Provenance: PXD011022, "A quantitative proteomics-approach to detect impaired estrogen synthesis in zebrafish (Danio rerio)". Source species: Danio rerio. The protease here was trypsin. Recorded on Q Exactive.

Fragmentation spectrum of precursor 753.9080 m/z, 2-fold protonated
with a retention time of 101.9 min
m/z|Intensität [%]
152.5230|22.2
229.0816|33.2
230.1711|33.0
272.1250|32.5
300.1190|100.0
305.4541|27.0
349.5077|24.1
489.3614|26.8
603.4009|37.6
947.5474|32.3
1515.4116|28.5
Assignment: [+42.0106]-ADAFIGTWNLK[+229.1629]
Conf.: 99%
Could also be: nothing close
Modified residues: acetylation on the N-terminus and a TMT 6/10/11-plex tag on K11
Elemental formula: C68[13C]4H108N15[15N]O19
Theoretical neutral mass: 1505.8081 Da
Precursor mass error: -4.4 ppm
Intensity explained: 74%
Cleavages seen: 5 of 10
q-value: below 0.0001
Protein match: Fatty acid-binding protein 3, muscle and heart (fabp3, Q8UVG7)
Location: 2-12
Annotation: {"y2": 489.36, "y3": 603.40, "y6": 947.55, "b2": 229.08, "b3": 300.12, "a3": 272.13, "intact tag": 230.17}